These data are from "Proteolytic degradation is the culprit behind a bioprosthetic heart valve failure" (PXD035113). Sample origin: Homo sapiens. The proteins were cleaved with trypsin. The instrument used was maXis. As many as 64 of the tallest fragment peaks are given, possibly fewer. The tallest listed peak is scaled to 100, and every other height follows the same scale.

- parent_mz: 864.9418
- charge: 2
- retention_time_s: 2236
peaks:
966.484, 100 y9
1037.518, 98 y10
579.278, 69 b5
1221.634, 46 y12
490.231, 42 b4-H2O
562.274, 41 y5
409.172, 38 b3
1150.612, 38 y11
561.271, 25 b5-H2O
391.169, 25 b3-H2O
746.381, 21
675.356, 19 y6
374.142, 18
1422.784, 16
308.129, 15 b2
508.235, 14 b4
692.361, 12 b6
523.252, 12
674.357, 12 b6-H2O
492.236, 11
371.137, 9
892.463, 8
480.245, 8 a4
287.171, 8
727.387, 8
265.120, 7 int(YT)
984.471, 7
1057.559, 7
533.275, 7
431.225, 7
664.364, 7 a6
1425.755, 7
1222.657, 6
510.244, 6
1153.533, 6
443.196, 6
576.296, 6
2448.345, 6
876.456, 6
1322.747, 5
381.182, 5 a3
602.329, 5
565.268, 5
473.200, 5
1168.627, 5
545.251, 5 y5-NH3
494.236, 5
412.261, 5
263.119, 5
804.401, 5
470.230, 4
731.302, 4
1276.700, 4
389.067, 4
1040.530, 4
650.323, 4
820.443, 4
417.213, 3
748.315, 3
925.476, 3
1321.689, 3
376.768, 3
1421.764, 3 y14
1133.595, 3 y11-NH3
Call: [Carbamidomethyl]-SYTVAIAGYALAQMGR, 0.70; alternatively other, 0.30